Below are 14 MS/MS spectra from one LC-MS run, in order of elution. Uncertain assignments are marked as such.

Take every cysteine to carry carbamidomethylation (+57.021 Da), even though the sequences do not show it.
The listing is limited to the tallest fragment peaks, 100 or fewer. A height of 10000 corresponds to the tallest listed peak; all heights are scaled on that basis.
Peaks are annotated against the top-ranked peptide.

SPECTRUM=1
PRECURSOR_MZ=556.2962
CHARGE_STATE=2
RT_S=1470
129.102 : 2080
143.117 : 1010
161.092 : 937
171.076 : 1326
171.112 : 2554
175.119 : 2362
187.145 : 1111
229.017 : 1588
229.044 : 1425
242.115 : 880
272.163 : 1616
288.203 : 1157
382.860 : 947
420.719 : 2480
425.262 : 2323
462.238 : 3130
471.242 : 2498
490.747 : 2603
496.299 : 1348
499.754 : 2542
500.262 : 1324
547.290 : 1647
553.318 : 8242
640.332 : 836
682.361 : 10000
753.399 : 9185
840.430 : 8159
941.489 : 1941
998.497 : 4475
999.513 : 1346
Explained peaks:
mz,ion
175.119,y1 +R
288.203,y2 +L
425.262,y3 +H
496.299,y4 +A
553.318,y5 +G
682.361,y6 +E
753.399,y7 +A
840.430,y8 +S
420.719,y8++
941.489,y9 +T
471.242,y9++
998.497,y10 +G
499.754,y10++
171.112,b2 +LG
272.163,b3 +T
462.238,y9-H2O++
490.747,y10-H2O++
143.117,a2
547.290,precursor-H2O++
Best candidate: LGTSAEGAHLR (prob. 0.99)
Modified residues: none | Formula: C46H78N16O16 | Theoretical neutral mass: 1110.5782 Da | Cleavages seen: 10 of 10

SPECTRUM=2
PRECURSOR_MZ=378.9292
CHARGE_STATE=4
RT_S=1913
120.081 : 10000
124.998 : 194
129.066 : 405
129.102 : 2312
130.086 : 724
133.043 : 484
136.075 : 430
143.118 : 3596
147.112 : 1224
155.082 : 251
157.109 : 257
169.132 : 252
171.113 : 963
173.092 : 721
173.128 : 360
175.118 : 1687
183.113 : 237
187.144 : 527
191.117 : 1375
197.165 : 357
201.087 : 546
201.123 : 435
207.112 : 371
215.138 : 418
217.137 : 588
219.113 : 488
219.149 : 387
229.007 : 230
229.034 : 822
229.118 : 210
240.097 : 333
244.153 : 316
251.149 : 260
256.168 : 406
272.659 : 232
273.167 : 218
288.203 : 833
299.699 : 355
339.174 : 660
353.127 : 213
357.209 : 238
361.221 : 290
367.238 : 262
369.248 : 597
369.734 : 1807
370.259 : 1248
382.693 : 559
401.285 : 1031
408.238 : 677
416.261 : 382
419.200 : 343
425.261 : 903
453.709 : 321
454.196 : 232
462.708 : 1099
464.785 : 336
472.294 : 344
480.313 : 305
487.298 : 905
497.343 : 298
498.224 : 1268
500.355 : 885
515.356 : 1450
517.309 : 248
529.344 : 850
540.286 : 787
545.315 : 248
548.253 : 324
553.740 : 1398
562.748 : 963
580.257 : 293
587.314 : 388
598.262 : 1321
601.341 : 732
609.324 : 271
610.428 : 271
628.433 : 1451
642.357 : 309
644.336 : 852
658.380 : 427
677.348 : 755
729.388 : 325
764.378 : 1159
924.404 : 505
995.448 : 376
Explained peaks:
mz,ion
175.118,y1 +R
288.203,y2 +L
425.261,y3 +H
540.286,y4 +D
677.348,y5 +H
339.174,y5++
764.378,y6 +S
382.693,y6++
924.404,y7 +C
462.708,y7++
995.448,y8 +A
498.224,y8++
562.748,y9++ +E
598.262,y10++ +A
171.113,b2 +AV
157.109,y1-H2O
408.238,y3-NH3
454.196,y7-NH3++
553.740,y9-H2O++
143.118,a2
173.092,internal AE-CO
191.117,internal FA-CO
201.087,internal AE
219.113,internal FA
251.149,internal HL
120.081,F immonium
133.043,C(cam) immonium
Best candidate: AVFAEACSHDHLR (prob. 0.99)
Modified residues: only the fixed ones | Formula: C64H97N21O20S | Theoretical neutral mass: 1511.6939 Da | Cleavages seen: 11 of 12

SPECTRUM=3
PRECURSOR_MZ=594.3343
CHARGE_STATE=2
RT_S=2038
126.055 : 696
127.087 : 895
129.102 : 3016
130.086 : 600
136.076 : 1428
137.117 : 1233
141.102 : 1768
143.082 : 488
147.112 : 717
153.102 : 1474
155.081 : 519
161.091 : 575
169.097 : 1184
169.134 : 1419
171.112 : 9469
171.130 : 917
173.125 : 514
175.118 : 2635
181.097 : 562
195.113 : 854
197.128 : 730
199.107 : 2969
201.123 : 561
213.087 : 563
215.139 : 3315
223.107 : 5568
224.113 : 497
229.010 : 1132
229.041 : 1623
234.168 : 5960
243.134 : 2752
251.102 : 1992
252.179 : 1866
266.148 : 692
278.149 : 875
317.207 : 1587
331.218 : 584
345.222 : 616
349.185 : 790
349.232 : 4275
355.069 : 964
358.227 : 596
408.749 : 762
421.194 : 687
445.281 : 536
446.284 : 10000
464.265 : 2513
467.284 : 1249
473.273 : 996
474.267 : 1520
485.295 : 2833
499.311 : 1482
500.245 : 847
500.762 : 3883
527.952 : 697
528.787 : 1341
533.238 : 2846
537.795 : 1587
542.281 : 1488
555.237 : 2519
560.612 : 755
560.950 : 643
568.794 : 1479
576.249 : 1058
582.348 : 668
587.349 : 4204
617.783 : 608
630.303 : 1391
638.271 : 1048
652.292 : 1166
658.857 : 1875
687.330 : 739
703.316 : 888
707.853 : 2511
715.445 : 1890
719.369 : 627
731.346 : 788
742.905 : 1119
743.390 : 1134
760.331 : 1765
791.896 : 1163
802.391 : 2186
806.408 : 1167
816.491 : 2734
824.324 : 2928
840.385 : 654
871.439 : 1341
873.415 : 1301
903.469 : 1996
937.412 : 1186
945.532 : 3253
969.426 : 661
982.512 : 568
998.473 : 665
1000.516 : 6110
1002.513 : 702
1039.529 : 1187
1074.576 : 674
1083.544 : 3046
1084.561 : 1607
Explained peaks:
mz,ion
175.118,y1 +R
345.222,y3 +AV
474.267,y4 +E
587.349,y5 +L
715.445,y6 +K
358.227,y6++
816.491,y7 +T
408.749,y7++
945.532,y8 +E
473.273,y8++
1074.576,y9 +E
537.795,y9++
243.134,b2 +LE
464.265,y8-H2O++
528.787,y9-H2O++
215.139,a2
Best candidate: LEETKLEAVR (prob. 0.99)
Modified residues: none | Formula: C51H90N14O18 | Theoretical neutral mass: 1186.6558 Da | Cleavages seen: 8 of 9

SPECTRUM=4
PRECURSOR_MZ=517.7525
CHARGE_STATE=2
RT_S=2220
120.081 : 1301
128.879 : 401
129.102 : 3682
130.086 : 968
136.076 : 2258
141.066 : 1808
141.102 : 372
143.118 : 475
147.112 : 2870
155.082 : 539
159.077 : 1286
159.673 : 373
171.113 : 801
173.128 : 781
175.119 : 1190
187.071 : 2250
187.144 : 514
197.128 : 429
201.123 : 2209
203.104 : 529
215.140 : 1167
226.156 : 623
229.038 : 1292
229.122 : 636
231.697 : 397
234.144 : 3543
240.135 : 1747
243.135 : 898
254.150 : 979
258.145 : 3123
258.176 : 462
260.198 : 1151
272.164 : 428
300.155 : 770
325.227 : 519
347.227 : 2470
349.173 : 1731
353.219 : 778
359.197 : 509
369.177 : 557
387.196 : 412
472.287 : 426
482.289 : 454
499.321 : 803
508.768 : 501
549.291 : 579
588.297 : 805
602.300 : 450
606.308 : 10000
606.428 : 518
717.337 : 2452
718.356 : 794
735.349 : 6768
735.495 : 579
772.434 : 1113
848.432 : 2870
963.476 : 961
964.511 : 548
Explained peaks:
mz,ion
147.112,y1 +K
234.144,y2 +S
349.173,y3 +D
549.291,y5 +SL
606.308,y6 +G
735.349,y7 +E
848.432,y8 +L
187.071,b2 +AD
300.155,b3 +L
129.102,y1-H2O
130.086,y1-NH3
588.297,y6-H2O
717.337,y7-H2O
159.077,a2
272.164,a3
173.128,internal SL-CO
201.123,internal SL
215.140,internal LE-CO
240.135,internal GSL-H2O
243.135,internal LE
258.145,internal GSL
Best candidate: ADLEGSLDSK (prob. 0.99)
Modified residues: none | Formula: C42H71N11O19 | Theoretical neutral mass: 1033.4928 Da | Cleavages seen: 7 of 9

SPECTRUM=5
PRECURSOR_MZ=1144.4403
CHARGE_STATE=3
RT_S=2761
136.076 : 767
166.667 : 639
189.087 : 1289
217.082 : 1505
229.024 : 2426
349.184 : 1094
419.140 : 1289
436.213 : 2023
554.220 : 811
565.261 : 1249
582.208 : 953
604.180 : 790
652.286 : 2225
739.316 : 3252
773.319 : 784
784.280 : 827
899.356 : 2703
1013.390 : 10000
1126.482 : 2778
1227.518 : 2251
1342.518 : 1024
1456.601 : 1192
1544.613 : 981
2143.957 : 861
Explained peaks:
mz,ion
349.184,y3 +SSR
436.213,y4 +S
565.261,y5 +E
652.286,y6 +S
739.316,y7 +S
899.356,y8 +C
1013.390,y9 +N
1126.482,y10 +I
1227.518,y11 +T
1456.601,y13 +ND
217.082,b2 +SE
419.140,b4 +SD
582.208,b5 +Y
189.087,a2
136.076,Y immonium
Best candidate: SESDYSDGDNDSINSTSNSNDTINCSSESSSR (prob. 0.90)
Modified residues: only the fixed ones | Formula: C128H199N41O68S | Theoretical neutral mass: 3430.3095 Da | Cleavages seen: 13 of 31

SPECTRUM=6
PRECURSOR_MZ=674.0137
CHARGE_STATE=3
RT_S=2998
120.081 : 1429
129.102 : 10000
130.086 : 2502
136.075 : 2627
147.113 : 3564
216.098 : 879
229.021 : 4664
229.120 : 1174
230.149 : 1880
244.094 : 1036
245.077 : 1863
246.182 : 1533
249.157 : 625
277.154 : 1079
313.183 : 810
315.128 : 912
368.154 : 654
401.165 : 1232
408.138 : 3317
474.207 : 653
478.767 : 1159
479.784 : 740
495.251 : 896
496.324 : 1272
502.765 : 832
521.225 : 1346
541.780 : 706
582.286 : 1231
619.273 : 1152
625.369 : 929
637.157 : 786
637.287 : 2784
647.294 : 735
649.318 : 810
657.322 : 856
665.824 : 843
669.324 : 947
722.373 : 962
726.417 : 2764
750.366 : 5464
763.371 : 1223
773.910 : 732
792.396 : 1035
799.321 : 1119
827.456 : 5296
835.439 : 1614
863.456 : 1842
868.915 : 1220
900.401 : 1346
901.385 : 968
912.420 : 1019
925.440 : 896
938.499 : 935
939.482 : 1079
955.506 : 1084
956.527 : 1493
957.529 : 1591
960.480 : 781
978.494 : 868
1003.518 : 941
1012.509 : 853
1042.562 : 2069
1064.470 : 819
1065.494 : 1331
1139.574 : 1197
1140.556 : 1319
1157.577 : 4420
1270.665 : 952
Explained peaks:
mz,ion
147.113,y1 +K
246.182,y2 +V
496.324,y4 +HI
625.369,y5 +E
313.183,y5++
726.417,y6 +T
827.456,y7 +T
955.506,y8 +Q
1042.562,y9 +S
230.149,b2 +TK
637.287,b5 +DEY
750.366,b6 +L
863.456,b7 +I
129.102,y1-H2O
130.086,y1-NH3
938.499,y8-NH3
1139.574,y10-NH3
619.273,b5-H2O
960.480,b8-NH3
722.373,a6
368.154,internal TEH
408.138,internal DEY
521.225,internal DEYL
136.075,Y immonium
Best candidate: TKDEYLINSQTTEHIVK via the M+1 peak (prob. 0.90)
Modified residues: none | Formula: C88H143N23O31 | Theoretical neutral mass: 2018.0320 Da | Cleavages seen: 12 of 16

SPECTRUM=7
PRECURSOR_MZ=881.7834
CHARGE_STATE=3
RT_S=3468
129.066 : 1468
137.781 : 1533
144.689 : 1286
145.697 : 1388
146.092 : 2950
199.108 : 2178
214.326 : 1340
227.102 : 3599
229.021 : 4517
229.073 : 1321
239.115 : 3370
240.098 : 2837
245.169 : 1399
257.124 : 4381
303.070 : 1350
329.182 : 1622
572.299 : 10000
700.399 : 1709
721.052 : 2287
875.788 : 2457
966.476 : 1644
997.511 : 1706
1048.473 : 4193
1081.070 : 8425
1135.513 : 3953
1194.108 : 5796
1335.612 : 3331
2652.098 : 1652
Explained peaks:
mz,ion
572.299,y5
700.399,y6 +K
1081.070,y20++
1194.108,y22++ +PE
257.124,b2 +QQ
239.115,b2-H2O
240.098,b2-NH3
875.788,precursor-H2O+++
199.108,internal PE-CO
227.102,internal PE
Best candidate: QQPEPASELGHSLNENVLKPAQEK (prob. 0.60)

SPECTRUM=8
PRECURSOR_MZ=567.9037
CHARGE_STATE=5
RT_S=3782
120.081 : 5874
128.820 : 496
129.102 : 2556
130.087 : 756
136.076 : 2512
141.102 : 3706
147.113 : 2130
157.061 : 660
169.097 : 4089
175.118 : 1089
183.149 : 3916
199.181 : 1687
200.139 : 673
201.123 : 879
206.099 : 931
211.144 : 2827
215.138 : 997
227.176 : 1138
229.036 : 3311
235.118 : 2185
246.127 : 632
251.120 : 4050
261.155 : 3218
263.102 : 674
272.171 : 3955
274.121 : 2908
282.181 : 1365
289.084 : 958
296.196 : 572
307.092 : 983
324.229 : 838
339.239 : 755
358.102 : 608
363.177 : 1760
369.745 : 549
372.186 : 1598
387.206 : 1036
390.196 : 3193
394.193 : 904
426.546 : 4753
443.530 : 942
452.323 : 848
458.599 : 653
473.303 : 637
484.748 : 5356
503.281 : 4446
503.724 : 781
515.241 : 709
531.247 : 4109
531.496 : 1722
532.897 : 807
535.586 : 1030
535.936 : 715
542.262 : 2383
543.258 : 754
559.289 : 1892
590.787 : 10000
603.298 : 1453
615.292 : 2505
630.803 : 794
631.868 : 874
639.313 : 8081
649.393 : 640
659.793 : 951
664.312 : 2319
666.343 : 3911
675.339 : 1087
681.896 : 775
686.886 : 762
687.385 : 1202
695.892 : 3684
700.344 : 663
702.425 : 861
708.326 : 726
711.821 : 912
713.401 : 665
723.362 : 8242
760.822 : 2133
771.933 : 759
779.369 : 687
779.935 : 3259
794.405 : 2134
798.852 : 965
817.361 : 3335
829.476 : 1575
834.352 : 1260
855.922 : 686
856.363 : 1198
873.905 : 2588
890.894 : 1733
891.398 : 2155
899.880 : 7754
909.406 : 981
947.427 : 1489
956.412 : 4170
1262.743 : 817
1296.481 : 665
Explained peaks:
mz,ion
175.118,y1 +R
272.171,y2 +P
372.186,y6++
484.748,y9++ +AGP
542.262,y10++ +D
590.787,y11++ +P
394.193,y11+++
639.313,y12++ +P
426.546,y12+++
723.362,y14++ +PA
855.922,y16++ +HQ
603.298,y17+++ +P
339.239,b3 +KPL
452.323,b4 +L
1262.743,b11
631.868,b11++
695.892,b12++ +Q
779.935,b14++ +PA
630.803,y12-NH3++
282.181,b5-NH3++
649.393,b6-H2O
686.886,b12-H2O++
687.385,b12-NH3++
324.229,internal PLL
363.177,internal PHQ
120.081,F immonium
Best candidate: KPLLQSFTLPHQPAPPDAGPGEREPR (prob. 0.99)
Modified residues: none | Formula: C127H199N37O37 | Theoretical neutral mass: 2834.4828 Da | Cleavages seen: 13 of 25

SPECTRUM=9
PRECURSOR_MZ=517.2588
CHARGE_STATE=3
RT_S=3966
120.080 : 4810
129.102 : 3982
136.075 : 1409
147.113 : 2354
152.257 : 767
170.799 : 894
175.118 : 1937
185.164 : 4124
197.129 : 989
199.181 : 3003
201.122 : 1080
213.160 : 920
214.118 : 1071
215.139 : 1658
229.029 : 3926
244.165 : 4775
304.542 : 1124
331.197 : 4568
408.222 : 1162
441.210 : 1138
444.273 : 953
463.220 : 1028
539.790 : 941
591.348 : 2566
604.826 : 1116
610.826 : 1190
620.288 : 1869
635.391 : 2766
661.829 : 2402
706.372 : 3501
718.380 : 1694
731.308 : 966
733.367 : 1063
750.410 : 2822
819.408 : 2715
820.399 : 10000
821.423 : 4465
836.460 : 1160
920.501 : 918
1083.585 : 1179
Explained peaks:
mz,ion
147.113,y1 +K
244.165,y2 +P
331.197,y3 +S
444.273,y4 +L
591.348,y5 +F
706.372,y6 +D
920.501,y8 +TL
1083.585,y9 +Y
610.826,y10++ +H
731.308,b6
129.102,y1-H2O
463.220,internal DFLS
120.080,F immonium
136.075,Y immonium
Best candidate: NSQHYTLDFLSPK (prob. 0.99)
Modified residues: none | Formula: C70H104N18O22 | Theoretical neutral mass: 1548.7573 Da | Cleavages seen: 10 of 12

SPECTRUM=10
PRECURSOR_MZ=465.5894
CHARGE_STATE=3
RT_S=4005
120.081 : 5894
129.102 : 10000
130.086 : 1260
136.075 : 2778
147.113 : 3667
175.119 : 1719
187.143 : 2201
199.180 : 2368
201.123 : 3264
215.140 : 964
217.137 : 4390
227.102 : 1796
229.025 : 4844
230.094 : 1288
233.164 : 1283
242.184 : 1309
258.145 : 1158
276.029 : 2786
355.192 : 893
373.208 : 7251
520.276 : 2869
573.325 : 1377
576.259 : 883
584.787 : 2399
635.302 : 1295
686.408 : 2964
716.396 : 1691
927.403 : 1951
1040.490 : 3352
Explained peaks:
mz,ion
147.113,y1 +K
373.208,y3 +PE
520.276,y4 +F
635.302,y5 +D
927.403,y7 +EY
1040.490,y8 +L
129.102,y1-H2O
130.086,y1-NH3
258.145,y2-H2O
199.180,a2
227.102,internal PE
242.184,internal IK
120.081,F immonium
136.075,Y immonium
Best candidate: IIKLEYDFPEK (prob. 0.99)
Modified residues: none | Formula: C67H103N13O19 | Theoretical neutral mass: 1393.7493 Da | Cleavages seen: 6 of 10

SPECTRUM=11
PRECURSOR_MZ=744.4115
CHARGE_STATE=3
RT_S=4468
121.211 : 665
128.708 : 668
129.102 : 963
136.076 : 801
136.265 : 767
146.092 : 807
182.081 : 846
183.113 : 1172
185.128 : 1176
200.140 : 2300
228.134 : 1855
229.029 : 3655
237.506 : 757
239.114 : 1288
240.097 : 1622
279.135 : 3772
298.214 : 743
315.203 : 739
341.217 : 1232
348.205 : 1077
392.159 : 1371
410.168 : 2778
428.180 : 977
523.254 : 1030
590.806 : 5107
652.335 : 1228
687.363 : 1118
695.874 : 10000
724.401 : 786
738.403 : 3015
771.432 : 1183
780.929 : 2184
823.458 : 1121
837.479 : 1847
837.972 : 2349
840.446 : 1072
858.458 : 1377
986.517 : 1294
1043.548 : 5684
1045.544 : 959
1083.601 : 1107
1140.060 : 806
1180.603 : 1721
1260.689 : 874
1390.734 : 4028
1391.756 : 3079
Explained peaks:
mz,ion
771.432,y7
858.458,y8 +S
986.517,y9 +Q
1043.548,y10 +G
1180.603,y11 +H
590.806,y11++
1390.734,y13 +PL
695.874,y13++
780.929,y15++ +AV
837.479,y16++ +I
840.446,y8-H2O
687.363,y13-NH3++
239.114,b2-H2O
240.097,b2-NH3
428.180,b4-NH3
724.401,b7-H2O
823.458,b8-H2O
738.403,precursor-H2O+++
185.128,internal IA
298.214,internal LIA
348.205,internal PLH
Best candidate: QQSTLIAVPLHGQSPLVTGER (prob. 0.90)
Modified residues: none | Formula: C97H163N29O31 | Theoretical neutral mass: 2230.2070 Da | Cleavages seen: 8 of 20

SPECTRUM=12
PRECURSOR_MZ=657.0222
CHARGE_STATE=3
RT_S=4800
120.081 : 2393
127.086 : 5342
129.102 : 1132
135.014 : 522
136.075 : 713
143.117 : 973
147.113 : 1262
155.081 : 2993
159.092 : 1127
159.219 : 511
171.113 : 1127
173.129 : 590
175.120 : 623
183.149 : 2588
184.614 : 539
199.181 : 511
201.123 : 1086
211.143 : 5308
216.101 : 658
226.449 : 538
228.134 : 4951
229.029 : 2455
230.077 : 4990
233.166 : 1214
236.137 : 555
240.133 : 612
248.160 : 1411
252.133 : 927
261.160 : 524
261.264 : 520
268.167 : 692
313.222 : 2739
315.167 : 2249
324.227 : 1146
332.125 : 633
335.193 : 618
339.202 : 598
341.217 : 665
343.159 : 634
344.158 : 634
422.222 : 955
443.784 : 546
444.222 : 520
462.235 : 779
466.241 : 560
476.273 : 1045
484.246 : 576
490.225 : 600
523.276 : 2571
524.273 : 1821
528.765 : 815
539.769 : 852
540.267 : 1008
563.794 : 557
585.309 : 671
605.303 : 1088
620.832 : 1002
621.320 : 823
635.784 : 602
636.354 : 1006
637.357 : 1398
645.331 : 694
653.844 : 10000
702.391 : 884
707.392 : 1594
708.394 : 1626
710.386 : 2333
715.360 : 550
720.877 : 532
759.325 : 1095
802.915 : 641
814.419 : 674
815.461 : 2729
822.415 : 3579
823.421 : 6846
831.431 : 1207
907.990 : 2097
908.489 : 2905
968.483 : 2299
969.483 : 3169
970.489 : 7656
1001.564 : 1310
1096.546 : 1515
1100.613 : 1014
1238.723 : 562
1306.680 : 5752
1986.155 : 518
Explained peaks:
mz,ion
147.113,y1 +K
248.160,y2 +T
476.273,y4 +EV
1001.564,y9
1100.613,y10 +V
802.915,y14++
907.990,y16++ +PL
155.081,b2 +GP
252.133,b3 +P
968.483,b9
1096.546,b10 +Q
129.102,y1-H2O
539.769,b10-H2O++
540.267,b10-NH3++
1306.680,b12-NH3
653.844,b12-NH3++
127.086,a2
268.167,internal PLG
120.081,F immonium
136.075,Y immonium
908.489,y16++ iso1
Best candidate: GPPLGFYHVQNIAVEVTK (prob. 0.99)
Modified residues: none | Formula: C92H141N23O25 | Theoretical neutral mass: 1968.0469 Da | Cleavages seen: 9 of 17
Probably mixed in: GGDLFDAITSSTK (2+, m/z 656.33): b3 230.077, y3 335.193, b4 343.159, y4 422.222, b5 490.225, y6 636.354, y7 707.392, y8 822.415, y9 969.483

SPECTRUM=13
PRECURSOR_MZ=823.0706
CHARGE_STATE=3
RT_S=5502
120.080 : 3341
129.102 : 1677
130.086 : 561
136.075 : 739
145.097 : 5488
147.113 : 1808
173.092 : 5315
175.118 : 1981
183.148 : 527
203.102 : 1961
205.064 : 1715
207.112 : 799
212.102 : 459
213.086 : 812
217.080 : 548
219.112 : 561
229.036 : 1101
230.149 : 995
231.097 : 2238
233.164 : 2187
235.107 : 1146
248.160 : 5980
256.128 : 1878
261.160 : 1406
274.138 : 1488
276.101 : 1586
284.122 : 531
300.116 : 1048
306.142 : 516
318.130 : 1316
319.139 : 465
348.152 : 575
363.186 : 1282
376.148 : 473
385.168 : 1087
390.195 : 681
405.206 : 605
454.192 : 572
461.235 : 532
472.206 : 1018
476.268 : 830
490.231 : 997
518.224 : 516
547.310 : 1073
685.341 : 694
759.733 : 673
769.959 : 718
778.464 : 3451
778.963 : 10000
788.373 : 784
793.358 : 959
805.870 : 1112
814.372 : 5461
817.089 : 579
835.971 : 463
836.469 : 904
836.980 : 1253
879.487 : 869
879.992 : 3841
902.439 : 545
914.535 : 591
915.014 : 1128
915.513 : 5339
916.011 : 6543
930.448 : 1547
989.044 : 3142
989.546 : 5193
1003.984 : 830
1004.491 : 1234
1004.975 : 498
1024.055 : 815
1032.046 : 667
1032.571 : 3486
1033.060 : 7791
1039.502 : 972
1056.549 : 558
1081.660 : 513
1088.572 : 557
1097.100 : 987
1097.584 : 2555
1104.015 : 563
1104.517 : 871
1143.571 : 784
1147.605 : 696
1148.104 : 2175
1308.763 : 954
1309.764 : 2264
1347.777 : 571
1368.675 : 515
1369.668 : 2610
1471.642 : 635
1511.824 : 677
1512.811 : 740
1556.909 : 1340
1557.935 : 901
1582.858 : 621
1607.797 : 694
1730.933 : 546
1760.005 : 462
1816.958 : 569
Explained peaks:
mz,ion
147.113,y1 +K
405.206,y4 +GNS
788.373,y14++
930.448,y17++ +GNI
1003.984,y18++ +F
1039.502,y19++ +A
1104.015,y20++ +E
261.160,b2 +LF
390.195,b3 +E
461.235,b4 +A
129.102,y1-H2O
130.086,y1-NH3
233.164,a2
120.080,F immonium
1004.491,y18++ iso1
1104.517,y20++ iso1
Best candidate: LFEAFGNIEECTILRGPDGNSK (prob. 0.90)
Modified residues: only the fixed ones | Formula: C107H167N29O36S | Theoretical neutral mass: 2466.1849 Da | Cleavages seen: 7 of 21
Probably mixed in: TATESFASDPILYRPVAVALDTK (3+, m/z 822.43): b2 173.092, y2 248.160, b3 274.138, y3 363.186, y4 476.268, y5 547.310

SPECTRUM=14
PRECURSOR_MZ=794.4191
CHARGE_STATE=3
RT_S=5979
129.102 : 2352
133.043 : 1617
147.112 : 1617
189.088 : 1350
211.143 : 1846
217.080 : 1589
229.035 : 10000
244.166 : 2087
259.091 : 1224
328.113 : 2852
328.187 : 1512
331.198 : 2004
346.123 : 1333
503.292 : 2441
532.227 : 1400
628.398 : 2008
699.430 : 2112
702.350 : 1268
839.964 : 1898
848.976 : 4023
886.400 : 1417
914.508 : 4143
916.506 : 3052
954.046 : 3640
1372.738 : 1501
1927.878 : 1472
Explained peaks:
mz,ion
147.112,y1 +K
244.166,y2 +P
331.198,y3 +S
628.398,y6 +ALL
699.430,y7 +A
1372.738,y13
848.976,y16++ +PVK
954.046,y18++ +PL
217.080,b2 +DT
346.123,b3 +E
129.102,y1-H2O
839.964,y16-H2O++
328.113,b3-H2O
189.088,a2
211.143,internal PL
259.091,internal EE
Best candidate: DTEEPLPVKESDQTLAALLSPK (prob. 0.90)
Modified residues: none | Formula: C104H173N25O38 | Theoretical neutral mass: 2380.2373 Da | Cleavages seen: 10 of 21

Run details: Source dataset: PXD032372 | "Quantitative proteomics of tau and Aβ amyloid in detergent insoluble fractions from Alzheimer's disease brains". The sample was obtained from Homo sapiens. Sarkosyl-insoluble pellets from frontal cortex of Alzheimer's disease brains were analysed by quantitative proteomics to measure amyloid-beta and tau peptides and their modifications. All runs are from AD brains; there is no control group. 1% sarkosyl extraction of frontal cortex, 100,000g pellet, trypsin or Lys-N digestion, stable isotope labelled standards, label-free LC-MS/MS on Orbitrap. Experimental condition: material: frontal cortex; clinical group: Alzheimer's disease. Protein cleavage by trypsin. Peptides were fragmented with HCD and the spectra were recorded on Orbitrap Eclipse.